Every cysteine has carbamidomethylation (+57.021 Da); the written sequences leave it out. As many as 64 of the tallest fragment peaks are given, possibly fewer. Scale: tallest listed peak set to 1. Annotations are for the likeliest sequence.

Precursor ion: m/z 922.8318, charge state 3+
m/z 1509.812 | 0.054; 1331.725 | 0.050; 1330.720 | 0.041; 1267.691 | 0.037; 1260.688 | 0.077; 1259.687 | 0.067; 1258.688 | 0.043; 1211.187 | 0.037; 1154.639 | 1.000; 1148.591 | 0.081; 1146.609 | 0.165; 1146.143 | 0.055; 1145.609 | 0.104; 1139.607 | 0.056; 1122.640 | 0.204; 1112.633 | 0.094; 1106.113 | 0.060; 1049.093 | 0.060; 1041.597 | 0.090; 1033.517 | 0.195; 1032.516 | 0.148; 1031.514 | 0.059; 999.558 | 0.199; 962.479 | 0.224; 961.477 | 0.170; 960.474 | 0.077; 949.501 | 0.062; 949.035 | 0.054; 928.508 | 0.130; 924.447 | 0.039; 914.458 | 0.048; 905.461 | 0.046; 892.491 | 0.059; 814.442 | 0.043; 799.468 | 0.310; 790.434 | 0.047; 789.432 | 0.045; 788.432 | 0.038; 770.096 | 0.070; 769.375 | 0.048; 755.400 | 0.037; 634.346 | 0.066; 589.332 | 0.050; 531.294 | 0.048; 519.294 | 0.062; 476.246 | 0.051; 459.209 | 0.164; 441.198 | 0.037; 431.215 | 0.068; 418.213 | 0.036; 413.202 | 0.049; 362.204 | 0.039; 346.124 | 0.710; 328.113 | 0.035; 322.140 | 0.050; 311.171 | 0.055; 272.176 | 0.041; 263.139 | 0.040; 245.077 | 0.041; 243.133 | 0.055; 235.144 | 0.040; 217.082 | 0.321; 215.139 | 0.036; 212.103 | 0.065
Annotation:
362.204 y4
476.246 y5
589.332 y6
799.468 y8
928.508 y9
1041.597 y10
1112.633 y11
814.442 y16^2+
892.491 y17^2+
949.035 y18^2+
999.558 y19^2+
1049.093 y20^2+
1106.113 y21^2+
1154.639 y22^2+
1211.187 y23^2+
217.082 b2
346.124 b3
459.209 b4
769.375 b7
1139.607 b10
1122.640 y22-CH4SO^2+
328.113 b3-H2O
441.198 b4-H2O
431.215 a4
212.103 int PN
215.139 int TL
243.133 int EL
245.077 int DE
311.171 int PNV
Plausible peptides:
#1 TDELPNVTLRPGM[+15.9949]TLAIEPILNAGSK - 99%
Precursor mass error: +3.7 ppm | Share of listed intensity explained: 62% | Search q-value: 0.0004 | Measured neutral mass: 2765.474 Da | Order taken from the database: T1-D2, P11-L15, P19-I20, A23-K26

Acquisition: Experimental condition: organism: Synechococcus; treatment: cyanophage infection. For digestion, trypsin was used. Acquisition details: instrument Q Exactive, fragmentation HCD.